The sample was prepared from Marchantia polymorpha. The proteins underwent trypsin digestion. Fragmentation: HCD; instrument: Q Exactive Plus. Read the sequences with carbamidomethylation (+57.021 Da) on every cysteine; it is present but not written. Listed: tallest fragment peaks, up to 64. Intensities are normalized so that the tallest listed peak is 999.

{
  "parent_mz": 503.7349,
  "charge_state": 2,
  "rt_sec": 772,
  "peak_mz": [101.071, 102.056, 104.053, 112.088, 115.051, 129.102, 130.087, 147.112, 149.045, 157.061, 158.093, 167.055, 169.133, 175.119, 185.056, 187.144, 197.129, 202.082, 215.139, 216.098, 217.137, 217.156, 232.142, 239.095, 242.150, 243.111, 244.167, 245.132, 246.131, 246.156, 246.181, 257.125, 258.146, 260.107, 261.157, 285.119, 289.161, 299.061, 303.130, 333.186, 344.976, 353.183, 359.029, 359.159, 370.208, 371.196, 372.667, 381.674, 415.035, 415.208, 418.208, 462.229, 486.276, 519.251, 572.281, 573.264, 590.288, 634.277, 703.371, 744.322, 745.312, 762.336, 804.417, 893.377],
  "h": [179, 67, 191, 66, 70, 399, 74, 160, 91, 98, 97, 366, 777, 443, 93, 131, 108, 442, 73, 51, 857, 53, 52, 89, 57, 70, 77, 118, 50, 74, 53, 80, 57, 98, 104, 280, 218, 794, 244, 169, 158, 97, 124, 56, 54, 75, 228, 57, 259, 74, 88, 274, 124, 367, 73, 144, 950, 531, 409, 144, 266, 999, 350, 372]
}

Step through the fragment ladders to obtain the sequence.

With m/z 503.7349 and charge 2+, the precursor has a neutral mass of 1005.455 Da.

Starting from water plus a proton (19.018), the y series reads from the C-terminus:
y1 175.119: +156.101 = R
y2 289.161: +114.042 = N
y3 418.208: +129.047 = E
y4 519.251: +101.043 = T
y5 634.277: +115.026 = D
y6 762.336: +128.059 = Q
y7 893.377: +131.041 = M
Last y -> MH+ (whole peptide): 113.09 = L/I

Answer: the peptide is IMQDTENR, with calculated mass 1005.455 Da. These steps cannot tell L from I.

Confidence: 0.99
Annotation: 762.336 [y_6], 217.137 [a_2], 634.277 [y_5], 175.119 [y_1], 893.377 [y_7], 519.251 [y_4], 745.312 [y_6-NH3], 372.667 [y_6-H2O++], 289.161 [y_2], 104.053 [imm M], 101.071 [imm Q], 744.322 [y_6-H2O], 245.132 [b_2], 158.093 [y_1-NH3], 418.208 [y_3], 102.056 [imm E], 112.088 [imm R-NH3], 381.674 [y_6++]
Probably co-isolated: SNTIQESAR (2+, m/z 503.25): 202.082 [b_2], 246.156 [y_2], 303.130 [b_3], 333.186 [y_3], 462.229 [y_4], 590.288 [y_5], 703.371 [y_6], 804.417 [y_7]